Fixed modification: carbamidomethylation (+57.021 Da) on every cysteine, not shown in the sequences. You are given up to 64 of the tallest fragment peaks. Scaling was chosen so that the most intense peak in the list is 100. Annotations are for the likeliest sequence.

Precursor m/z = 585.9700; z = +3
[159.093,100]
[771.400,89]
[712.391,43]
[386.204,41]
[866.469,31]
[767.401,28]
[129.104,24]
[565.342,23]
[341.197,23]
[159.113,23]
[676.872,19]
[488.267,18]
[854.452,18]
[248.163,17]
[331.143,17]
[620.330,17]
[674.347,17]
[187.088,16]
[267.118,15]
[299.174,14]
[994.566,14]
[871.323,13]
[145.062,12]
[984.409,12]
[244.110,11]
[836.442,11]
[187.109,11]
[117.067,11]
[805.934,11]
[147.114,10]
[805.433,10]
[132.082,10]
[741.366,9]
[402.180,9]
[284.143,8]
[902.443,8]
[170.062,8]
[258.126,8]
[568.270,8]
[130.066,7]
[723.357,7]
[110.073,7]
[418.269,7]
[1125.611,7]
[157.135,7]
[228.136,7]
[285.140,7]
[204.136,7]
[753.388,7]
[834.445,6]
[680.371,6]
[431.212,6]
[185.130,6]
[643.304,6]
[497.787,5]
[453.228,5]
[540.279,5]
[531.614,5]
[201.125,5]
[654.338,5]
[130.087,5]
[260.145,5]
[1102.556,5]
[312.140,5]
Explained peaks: 110.073 -> imm. H, 129.104 -> y1-H2O+, 130.087 -> y1-NH3+, 147.114 -> y1+, 159.093 -> imm. W, 187.109 -> y2-NH3+, 201.125 -> int(LS), 204.136 -> y2+, 284.143 -> int(PW), 285.140 -> int(FH), 341.197 -> y3+, 386.204 -> y6++, 431.212 -> int(PWF), 488.267 -> y4+, 568.270 -> int(PWFH), 674.347 -> y5+, 712.391 -> y12-NH3++, 771.400 -> y6+, 902.443 -> y7+, 1102.556 -> y9+
Best match: (ac)-SADPKLSLMPWFHGK
Confidence: firm, 99%
Molecular formula: C82H122N20O21S
Calculated monoisotopic mass: 1754.8814 Da
Precursor error: +3.8 ppm
Intensity explained: 47%
Protein: Megakaryocyte-associated tyrosine-protein kinase (MATK, P42679)
Protein's organism: Homo sapiens
Residues whose order the peaks leave open: S1-L6, S7-L8

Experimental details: The sample under study is from Homo sapiens. Spectra were acquired by HCD fragmentation.